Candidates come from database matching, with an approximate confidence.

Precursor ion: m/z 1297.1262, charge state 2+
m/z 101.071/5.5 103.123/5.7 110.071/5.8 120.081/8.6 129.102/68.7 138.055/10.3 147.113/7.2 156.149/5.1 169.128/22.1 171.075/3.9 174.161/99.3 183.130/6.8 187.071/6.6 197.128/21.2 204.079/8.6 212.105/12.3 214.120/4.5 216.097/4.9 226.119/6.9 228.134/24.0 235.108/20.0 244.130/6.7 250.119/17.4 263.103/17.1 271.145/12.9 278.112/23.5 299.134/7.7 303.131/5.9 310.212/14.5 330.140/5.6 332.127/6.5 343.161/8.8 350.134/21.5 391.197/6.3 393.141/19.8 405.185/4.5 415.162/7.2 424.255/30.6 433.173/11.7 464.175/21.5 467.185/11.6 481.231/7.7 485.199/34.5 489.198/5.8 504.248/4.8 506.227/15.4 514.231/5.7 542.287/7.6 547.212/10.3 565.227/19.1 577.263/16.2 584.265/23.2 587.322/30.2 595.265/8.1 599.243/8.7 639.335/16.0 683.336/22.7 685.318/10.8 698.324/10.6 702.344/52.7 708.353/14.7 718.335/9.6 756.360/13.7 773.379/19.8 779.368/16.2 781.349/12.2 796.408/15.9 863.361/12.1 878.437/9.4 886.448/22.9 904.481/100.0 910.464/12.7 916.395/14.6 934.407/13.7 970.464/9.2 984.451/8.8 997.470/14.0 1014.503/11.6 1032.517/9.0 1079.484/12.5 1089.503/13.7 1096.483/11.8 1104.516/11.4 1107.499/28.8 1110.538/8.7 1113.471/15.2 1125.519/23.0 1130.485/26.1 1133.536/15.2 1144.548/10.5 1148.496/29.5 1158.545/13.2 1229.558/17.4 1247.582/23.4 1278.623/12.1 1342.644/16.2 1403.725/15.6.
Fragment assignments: y4 at 481.231 | y5 +N at 595.265 | y6 +L at 708.353 | y8 +PV at 904.481 | y9 +Q at 1032.517 | b2 +DF at 263.103 | b3 +S at 350.134 | b5 +TN at 565.227 | b8 +PNS at 863.361 | b9 +A at 934.407 | b11 +DV at 1148.496 | y5-H2O at 577.263 | b3-H2O at 332.127 | b4-H2O at 433.173 | b5-H2O at 547.212 | b9-H2O at 916.395 | b11-H2O at 1130.485 | b12-H2O at 1229.558 | b13-H2O at 1342.644 | a2 at 235.108 | internal PNS at 299.134 | internal STN at 303.131 | internal PVL at 310.212 | internal NSQ at 330.140 | internal LNY at 391.197 | internal NYD at 393.141 | internal PVLN at 424.255 | internal PNSAD at 485.199 | internal LNYD at 506.227 | internal PNSADV at 584.265 | internal PVLNY at 587.322 | internal PVLNYD at 702.344 | Q immonium at 101.071 | F immonium at 120.081
Best match: DFSTNPNSADVVLNSQPVLNYDAL, probability 90%
Elemental formula: C113H173N29O41; Explained intensity: 41%; Bonds covered: 11 of 23; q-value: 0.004

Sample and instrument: The protein sample was treated with trypsin for digestion.